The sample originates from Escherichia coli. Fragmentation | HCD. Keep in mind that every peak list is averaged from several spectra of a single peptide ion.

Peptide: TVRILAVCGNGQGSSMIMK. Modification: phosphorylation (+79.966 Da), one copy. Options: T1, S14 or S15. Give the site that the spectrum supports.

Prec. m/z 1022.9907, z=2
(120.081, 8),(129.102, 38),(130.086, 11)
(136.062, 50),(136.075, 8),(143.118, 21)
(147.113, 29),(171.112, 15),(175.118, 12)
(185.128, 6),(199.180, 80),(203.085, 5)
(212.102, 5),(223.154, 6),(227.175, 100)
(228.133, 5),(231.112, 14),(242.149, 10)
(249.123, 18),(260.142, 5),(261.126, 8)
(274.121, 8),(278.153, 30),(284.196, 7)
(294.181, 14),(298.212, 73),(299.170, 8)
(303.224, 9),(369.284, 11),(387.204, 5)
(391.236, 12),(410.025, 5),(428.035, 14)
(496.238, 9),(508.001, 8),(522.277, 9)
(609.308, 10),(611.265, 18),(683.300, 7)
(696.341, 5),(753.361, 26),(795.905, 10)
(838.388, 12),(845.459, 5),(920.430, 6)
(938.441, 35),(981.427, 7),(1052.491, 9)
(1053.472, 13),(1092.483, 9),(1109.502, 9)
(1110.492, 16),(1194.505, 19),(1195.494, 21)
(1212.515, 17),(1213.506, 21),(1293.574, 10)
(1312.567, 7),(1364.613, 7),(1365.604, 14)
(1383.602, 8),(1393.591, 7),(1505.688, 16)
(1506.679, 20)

Placement on T1 fits y9+ at 938.441, y10+ at 1052.491 and y12+ at 1212.515; placement on S14 does not. A fit to y5+ at 609.308, y9+ at 938.441 and y12+ at 1212.515 is obtained with T1 and not with S15. T1 is the site: T[Phospho]VRILAVCGNGQGSSMIMK.

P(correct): 99%
Matched peaks: 129.102 y1-H2O+; 130.086 y1-NH3+; 147.113 y1+; 260.142 y2-H2O+; 261.126 y2-NH3+; 274.121 internal-AVC; 278.153 y2+; 284.196 internal-LAV; 298.212 internal-ILA; 387.204 internal-LAVC; 391.236 y3+; 522.277 y4+; 609.308 y5+; 683.300 y14-NH3++; 696.341 y6+; 753.361 y7+; 920.430 y9-H2O+; 938.441 y9+; 1052.491 y10+; 1092.483 y11-NH3+; 1109.502 y11+; 1194.505 y12-H2O+; 1195.494 y12-NH3+; 1212.515 y12+; 1213.506 y12+ isotope; 1293.574 y13-H2O+; 1364.613 y14-H2O+; 1365.604 y14-NH3+; 1505.688 b15-H2O+; 1506.679 b15-NH3+